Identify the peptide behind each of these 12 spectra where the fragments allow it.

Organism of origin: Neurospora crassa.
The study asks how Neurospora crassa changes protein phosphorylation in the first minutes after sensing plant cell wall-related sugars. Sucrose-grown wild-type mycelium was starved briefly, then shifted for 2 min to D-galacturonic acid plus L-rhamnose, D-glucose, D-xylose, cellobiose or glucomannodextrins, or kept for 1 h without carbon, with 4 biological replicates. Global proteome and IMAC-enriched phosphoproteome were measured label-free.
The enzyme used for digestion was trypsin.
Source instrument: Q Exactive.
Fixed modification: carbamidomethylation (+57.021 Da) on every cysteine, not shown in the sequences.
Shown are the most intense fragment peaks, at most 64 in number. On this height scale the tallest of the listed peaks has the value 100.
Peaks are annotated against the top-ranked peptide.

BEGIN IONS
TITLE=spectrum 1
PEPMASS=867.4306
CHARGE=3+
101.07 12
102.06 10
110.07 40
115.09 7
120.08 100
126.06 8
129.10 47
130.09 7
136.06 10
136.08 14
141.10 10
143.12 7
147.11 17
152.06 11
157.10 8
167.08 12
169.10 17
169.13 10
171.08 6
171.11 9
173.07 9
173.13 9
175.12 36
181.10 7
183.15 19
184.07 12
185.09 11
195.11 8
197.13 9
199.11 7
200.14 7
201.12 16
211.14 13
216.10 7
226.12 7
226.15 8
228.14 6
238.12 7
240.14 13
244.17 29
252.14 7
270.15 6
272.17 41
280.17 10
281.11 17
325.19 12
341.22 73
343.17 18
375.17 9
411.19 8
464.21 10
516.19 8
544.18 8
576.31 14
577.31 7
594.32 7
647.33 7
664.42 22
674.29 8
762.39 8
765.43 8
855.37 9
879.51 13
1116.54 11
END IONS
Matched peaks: 147.11 (y(1)) | 244.17 (y(2)) | 341.22 (y(3)) | 171.11 (y(3)^2+) | 226.12 (b(2)) | 594.32 (b(6)) | 129.10 (y(1)-H2O) | 130.09 (y(1)-NH3) | 226.15 (y(2)-H2O) | 464.21 (b(5)-NH3) | 576.31 (b(6)-H2O) | 101.07 (a(1)) | 411.19 (internal PPTD) | 102.06 (Imm-E) | 120.08 (Imm-F)
Sequence: QPSPALPPTDSELDLGNS[Phospho]LFVPPK picked at isotope +1
Posterior probability: 25%
Competing matches: QPS[Phospho]PALPPTDSELDLGNSLFVPPK picked at isotope +1 - 20%; QPSPALPPTDS[Phospho]ELDLGNSLFVPPK picked at isotope +1 - 5%

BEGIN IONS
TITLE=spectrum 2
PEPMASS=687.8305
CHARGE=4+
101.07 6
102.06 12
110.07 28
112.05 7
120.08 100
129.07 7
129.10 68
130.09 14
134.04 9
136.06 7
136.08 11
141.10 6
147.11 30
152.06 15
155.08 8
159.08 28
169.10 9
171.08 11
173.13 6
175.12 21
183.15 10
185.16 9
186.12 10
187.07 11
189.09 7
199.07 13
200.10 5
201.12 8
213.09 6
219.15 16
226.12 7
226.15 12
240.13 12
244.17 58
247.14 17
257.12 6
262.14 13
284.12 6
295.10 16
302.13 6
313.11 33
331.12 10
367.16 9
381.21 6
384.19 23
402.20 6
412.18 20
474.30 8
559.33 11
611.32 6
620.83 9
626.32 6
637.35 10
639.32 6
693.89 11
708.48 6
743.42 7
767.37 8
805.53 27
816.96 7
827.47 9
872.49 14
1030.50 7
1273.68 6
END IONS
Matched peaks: no assignments
Sequence: no reliable match

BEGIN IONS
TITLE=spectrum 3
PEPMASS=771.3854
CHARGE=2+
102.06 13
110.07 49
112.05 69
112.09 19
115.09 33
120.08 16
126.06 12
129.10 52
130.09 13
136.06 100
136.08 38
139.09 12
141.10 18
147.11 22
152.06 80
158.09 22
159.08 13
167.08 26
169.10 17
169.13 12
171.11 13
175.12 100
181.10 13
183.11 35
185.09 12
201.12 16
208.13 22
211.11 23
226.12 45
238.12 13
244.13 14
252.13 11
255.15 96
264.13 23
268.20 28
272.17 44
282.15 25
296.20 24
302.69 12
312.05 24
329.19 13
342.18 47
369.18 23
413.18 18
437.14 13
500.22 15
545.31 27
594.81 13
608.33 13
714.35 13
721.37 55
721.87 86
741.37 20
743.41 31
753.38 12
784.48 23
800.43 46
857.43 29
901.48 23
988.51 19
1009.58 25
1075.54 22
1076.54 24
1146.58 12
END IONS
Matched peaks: 175.12 (y(1)) | 545.31 (y(5)) | 743.41 (y(7)) | 800.43 (y(8)) | 901.48 (y(9)) | 988.51 (y(10)) | 1075.54 (y(11)) | 1146.58 (y(12)) | 158.09 (y(1)-NH3) | 329.19 (y(3)-H2O) | 183.11 (b(2)-H3PO4) | 296.20 (b(3)-H3PO4) | 112.09 (Imm-R-NH3) | 1076.54 (y(11) isotope)
Sequence: LS[Phospho]LASSTGPTPTTAR picked at isotope +2
Posterior probability: 85%
Calculated mass: 1538.7342 Da
Share of listed intensity explained: 23%
Stretches of unproven order: L1-L3, P9-T10, P11-A14

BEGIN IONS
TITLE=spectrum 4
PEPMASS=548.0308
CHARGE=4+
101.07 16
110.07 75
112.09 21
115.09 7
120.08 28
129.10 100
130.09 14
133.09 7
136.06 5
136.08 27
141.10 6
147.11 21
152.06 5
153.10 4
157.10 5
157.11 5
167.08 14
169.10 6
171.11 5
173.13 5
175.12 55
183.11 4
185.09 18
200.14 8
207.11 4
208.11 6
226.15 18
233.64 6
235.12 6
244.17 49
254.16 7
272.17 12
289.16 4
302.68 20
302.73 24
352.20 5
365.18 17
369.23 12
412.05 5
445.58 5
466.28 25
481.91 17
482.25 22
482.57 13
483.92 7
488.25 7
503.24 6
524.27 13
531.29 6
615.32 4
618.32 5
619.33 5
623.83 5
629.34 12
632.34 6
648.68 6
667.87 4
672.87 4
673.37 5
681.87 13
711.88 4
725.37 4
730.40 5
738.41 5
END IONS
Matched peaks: 147.11 (y(1)) | 244.17 (y(2)) | 226.15 (b(2)) | 157.10 (b(3)^2+) | 632.34 (b(11)^2+) | 681.87 (b(12)^2+) | 738.41 (b(13)^2+) | 129.10 (y(1)-H2O) | 130.09 (y(1)-NH3) | 615.32 (y(6)-H3PO4) | 623.83 (b(11)-NH3^2+) | 672.87 (b(12)-H2O^2+) | 101.07 (Imm-Q) | 110.07 (Imm-H) | 112.09 (Imm-R-NH3) | 673.37 (b(12)-H2O^2+ isotope)
Sequence: KPSISHTQRPMVIQSSS[Phospho]PK picked at isotope +1
Posterior probability: 45%
Competing matches: KPSISHTQRPMVIQS[Phospho]SSPK picked at isotope +1 - 25%; KPSISHTQRPMVIQSS[Phospho]SPK picked at isotope +1 - 20%

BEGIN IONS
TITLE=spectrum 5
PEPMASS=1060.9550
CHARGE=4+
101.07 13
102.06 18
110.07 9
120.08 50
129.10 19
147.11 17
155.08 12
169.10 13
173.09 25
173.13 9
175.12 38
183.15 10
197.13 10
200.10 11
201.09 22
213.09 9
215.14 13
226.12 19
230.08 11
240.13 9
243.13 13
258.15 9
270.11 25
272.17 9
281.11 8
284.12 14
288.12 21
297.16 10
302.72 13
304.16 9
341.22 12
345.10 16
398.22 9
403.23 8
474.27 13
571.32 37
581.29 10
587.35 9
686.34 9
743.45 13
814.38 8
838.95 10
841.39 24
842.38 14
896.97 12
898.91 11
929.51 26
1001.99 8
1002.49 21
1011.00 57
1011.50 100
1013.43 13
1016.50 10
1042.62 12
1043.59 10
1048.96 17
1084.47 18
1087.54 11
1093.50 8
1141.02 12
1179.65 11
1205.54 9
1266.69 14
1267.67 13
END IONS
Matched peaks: 175.12 (y(1)) | 201.09 (b(2)) | 288.12 (b(3)) | 814.38 (b(8)) | 398.22 (y(4)-H3PO4) | 841.39 (y(15)-H3PO4^2+) | 898.91 (y(16)-H3PO4^2+) | 1048.96 (y(19)-H3PO4^2+) | 1084.47 (y(20)-H3PO4^2+) | 1141.02 (y(21)-H3PO4^2+) | 1205.54 (y(22)-H3PO4^2+) | 270.11 (b(3)-H2O) | 1013.43 (b(10)-NH3) | 173.09 (a(2)) | 345.10 (internal NDD) | 101.07 (Imm-Q) | 102.06 (Imm-E) | 110.07 (Imm-H) | 120.08 (Imm-F)
Sequence: AESINGNQSETAEGTEIELAANDDGAVFHDEDQERPGS[Phospho]R picked at isotope +2
Posterior probability: 70%

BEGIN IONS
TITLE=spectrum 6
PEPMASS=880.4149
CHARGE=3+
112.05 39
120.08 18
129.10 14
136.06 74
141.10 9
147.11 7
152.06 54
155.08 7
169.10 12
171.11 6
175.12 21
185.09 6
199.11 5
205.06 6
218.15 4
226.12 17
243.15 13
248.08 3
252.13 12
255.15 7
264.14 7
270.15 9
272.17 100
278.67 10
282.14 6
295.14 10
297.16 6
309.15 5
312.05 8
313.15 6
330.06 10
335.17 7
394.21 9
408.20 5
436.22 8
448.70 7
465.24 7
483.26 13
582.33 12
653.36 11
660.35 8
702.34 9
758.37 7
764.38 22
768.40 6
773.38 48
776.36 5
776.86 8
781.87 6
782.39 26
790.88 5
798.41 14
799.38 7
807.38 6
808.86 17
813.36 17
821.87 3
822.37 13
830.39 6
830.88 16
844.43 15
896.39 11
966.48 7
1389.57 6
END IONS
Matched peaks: 175.12 (y(1)) | 272.17 (y(2)) | 896.39 (y(8)) | 448.70 (y(8)^2+) | 155.08 (b(2)) | 226.12 (b(3)) | 313.15 (b(4)) | 483.26 (b(6)) | 582.33 (b(7)) | 653.36 (b(8)) | 255.15 (y(2)-NH3) | 798.41 (y(8)-H3PO4) | 295.14 (b(4)-H2O) | 394.21 (b(5)-H2O) | 465.24 (b(6)-H2O) | 252.13 (internal APT-H2O) | 270.15 (internal APT)
Sequence: PGASVAVAPTTAPATTT[Phospho]PAPTSAST[Phospho]PR picked at isotope +1
Posterior probability: 35%
Competing matches: PGASVAVAPTTAPATTT[Phospho]PAPTS[Phospho]ASTPR picked at isotope +1 - 10%; PGASVAVAPTTAPATT[Phospho]TPAPTSAST[Phospho]PR picked at isotope +1 - 10%; PGASVAVAPTTAPATTT[Phospho]PAPT[Phospho]SASTPR picked at isotope +1 - 5%

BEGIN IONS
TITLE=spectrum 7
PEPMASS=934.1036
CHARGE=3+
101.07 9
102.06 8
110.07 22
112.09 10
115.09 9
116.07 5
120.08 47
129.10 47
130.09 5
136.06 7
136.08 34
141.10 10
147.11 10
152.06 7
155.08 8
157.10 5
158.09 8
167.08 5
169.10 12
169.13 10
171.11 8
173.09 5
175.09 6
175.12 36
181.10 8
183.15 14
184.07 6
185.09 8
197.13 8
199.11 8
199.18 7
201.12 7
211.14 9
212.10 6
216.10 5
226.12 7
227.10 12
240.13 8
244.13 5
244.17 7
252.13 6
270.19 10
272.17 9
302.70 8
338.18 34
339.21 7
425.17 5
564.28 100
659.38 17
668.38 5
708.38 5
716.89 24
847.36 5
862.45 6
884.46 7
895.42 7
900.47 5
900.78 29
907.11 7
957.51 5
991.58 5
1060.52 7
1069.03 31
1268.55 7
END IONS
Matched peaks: 175.12 (y(1)) | 338.18 (y(2)) | 564.28 (y(4)) | 1268.55 (y(10)) | 270.19 (b(2)) | 158.09 (y(1)-NH3) | 339.21 (b(3)-H3PO4) | 659.38 (b(12)-H3PO4^2+) | 716.89 (b(13)-H3PO4^2+) | 1069.03 (b(19)-H3PO4^2+) | 900.78 (precursor-H3PO4^3+) | 129.10 (internal VG-CO) | 157.10 (internal VG) | 183.15 (internal PL-CO) | 199.11 (internal PE-CO) | 211.14 (internal PL) | 227.10 (internal PE) | 425.17 (internal PPDD) | 102.06 (Imm-E) | 112.09 (Imm-R-NH3) | 120.08 (Imm-F) | 136.08 (Imm-Y)
Sequence: RLS[Phospho]VGFRPLPPDDIMESEDPEYR picked at isotope +2
Posterior probability: 90%
Calculated mass: 2797.2782 Da
Share of listed intensity explained: 62%
Stretches of unproven order: R1-L2, S3-D13, I14-D19, P20-E21

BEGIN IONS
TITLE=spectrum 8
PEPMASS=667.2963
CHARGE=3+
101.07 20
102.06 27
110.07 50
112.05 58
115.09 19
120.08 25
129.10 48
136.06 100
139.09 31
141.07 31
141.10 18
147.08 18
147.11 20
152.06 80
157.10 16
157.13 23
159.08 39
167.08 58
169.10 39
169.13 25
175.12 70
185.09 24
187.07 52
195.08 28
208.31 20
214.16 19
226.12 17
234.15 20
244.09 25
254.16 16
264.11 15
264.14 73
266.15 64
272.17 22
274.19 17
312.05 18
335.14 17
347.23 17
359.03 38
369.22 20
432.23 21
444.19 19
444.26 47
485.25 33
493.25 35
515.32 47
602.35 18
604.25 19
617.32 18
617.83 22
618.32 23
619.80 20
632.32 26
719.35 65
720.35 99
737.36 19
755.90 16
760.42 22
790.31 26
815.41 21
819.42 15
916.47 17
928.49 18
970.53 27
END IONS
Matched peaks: 147.11 (y(1)) | 234.15 (y(2)) | 347.23 (y(3)) | 515.32 (y(5)) | 602.35 (y(6)) | 760.42 (y(8)) | 187.07 (b(2)) | 129.10 (y(1)-H2O) | 790.31 (b(9)-H3PO4) | 444.19 (b(10)-H3PO4^2+) | 159.08 (a(2)) | 110.07 (Imm-H)
Sequence: ADAGDHPGS[Phospho]PPSASASPALSK
Posterior probability: 85%
Calculated mass: 1998.8684 Da
Share of listed intensity explained: 19%
Stretches of unproven order: A1-D2, A3-A13, S14-A15, P17-A18

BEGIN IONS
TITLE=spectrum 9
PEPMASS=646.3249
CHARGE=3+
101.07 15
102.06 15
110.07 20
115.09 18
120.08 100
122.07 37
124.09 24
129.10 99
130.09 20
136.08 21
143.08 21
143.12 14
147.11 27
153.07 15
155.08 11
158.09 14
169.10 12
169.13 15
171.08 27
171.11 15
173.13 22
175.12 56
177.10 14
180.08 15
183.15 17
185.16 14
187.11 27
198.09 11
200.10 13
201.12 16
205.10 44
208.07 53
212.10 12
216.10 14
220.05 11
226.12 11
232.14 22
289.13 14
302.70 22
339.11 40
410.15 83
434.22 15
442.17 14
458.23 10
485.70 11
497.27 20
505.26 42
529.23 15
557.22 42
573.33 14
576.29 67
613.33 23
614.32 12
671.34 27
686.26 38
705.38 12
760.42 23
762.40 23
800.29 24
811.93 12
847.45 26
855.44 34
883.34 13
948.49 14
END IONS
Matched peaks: 175.12 (y(1)) | 232.14 (y(2)) | 497.27 (y(9)^2+) | 614.32 (y(11)^2+) | 671.34 (y(12)^2+) | 158.09 (y(1)-NH3) | 762.40 (y(14)-H3PO4^2+) | 811.93 (y(15)-H3PO4^2+) | 855.44 (y(16)-H3PO4^2+) | 613.33 (precursor-H3PO4^3+) | 101.07 (Imm-Q) | 102.06 (Imm-E) | 120.08 (Imm-F)
Sequence: KSVS[Phospho]INSFPQPPRGEGR picked at isotope +1
Posterior probability: 75%

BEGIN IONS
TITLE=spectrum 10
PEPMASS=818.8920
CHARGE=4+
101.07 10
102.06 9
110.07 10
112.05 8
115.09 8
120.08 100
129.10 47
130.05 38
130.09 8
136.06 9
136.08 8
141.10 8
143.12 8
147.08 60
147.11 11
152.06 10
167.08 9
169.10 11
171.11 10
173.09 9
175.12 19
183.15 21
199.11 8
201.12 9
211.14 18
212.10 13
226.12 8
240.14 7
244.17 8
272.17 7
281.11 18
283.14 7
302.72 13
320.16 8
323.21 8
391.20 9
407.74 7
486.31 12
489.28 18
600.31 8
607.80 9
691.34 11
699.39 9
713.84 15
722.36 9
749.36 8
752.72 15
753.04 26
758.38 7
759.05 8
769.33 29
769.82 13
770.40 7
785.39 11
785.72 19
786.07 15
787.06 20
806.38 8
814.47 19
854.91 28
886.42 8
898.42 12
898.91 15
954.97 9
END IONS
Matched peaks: 175.12 (y(1)) | 489.28 (y(4)) | 758.38 (y(7)) | 607.80 (y(11)^2+) | 713.84 (y(13)^2+) | 749.36 (y(14)^2+) | 806.38 (y(15)^2+) | 854.91 (y(16)^2+) | 898.42 (y(17)^2+) | 954.97 (y(18)^2+) | 169.10 (b(2)-NH3) | 283.14 (b(3)-NH3) | 272.17 (a(3)) | 102.06 (Imm-E)
Sequence: GKNEPLSGTST[Phospho]PLLSPNAPDENGRGPDLNSR picked at isotope +2
Posterior probability: 45%
Competing matches: GKNEPLS[Phospho]GTSTPLLSPNAPDENGRGPDLNSR picked at isotope +2 - 20%; GKNEPLSGTS[Phospho]TPLLSPNAPDENGRGPDLNSR picked at isotope +2 - 15%; GKNEPLSGT[Phospho]STPLLSPNAPDENGRGPDLNSR picked at isotope +2 - 10%

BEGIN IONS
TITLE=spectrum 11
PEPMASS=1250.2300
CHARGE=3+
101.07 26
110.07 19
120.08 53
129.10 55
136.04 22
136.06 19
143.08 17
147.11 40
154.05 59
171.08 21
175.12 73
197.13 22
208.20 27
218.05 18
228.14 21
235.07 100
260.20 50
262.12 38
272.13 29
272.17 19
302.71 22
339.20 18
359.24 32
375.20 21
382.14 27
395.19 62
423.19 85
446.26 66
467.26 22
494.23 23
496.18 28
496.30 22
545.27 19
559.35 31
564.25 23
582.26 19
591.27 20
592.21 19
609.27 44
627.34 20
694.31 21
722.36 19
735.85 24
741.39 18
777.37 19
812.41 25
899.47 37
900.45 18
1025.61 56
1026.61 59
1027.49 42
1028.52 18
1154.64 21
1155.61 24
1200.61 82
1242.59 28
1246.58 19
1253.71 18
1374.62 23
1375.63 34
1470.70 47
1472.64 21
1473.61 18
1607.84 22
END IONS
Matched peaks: 175.12 (y(1)) | 359.24 (y(3)) | 496.30 (y(4)) | 627.34 (y(5)) | 741.39 (y(6)) | 812.41 (y(7)) | 899.47 (y(8)) | 1027.49 (y(10)) | 1242.59 (y(12)) | 1470.70 (y(14)) | 735.85 (y(14)^2+) | 235.07 (b(2)) | 382.14 (b(3)) | 496.18 (b(4)) | 609.27 (b(5)) | 722.36 (b(6)) | 777.37 (y(15)-H3PO4^2+) | 171.08 (b(2)-CH4SO) | 545.27 (b(5)-CH4SO) | 591.27 (b(5)-H2O) | 375.20 (internal FNL) | 101.07 (Imm-Q) | 110.07 (Imm-H) | 120.08 (Imm-F)
Sequence: SM[Oxidation]FNLLCVSETAQSPVTGAST[Phospho]PMSQGASANMHALR picked at isotope +1
Posterior probability: 65%
Competing matches: SM[Oxidation]FNLLCVSETAQS[Phospho]PVTGASTPMSQGASANMHALR picked at isotope +1 - 15%

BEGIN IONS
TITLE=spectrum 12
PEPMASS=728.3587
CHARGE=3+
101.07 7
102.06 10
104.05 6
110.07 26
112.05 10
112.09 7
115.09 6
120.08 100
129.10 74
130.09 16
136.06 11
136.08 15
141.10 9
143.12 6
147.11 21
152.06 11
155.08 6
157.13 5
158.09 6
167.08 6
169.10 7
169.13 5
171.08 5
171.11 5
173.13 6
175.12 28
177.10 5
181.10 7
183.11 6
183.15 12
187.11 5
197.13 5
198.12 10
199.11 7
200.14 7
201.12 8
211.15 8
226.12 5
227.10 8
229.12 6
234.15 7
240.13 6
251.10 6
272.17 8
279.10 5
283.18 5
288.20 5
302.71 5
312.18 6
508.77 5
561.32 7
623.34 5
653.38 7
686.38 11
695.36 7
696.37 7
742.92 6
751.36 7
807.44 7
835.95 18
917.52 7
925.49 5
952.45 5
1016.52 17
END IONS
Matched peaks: 175.12 (y(1)) | 288.20 (y(2)) | 686.38 (y(12)^2+) | 742.92 (y(13)^2+) | 807.44 (y(14)^2+) | 835.95 (y(15)^2+) | 158.09 (y(1)-NH3) | 695.36 (precursor-H3PO4^3+) | 102.06 (Imm-E) | 104.05 (Imm-M) | 112.09 (Imm-R-NH3)
Sequence: S[Phospho]ESKGELPVSREEALAMIR picked at isotope +1
Posterior probability: 70%
Competing matches: SES[Phospho]KGELPVSREEALAMIR picked at isotope +1 - 20%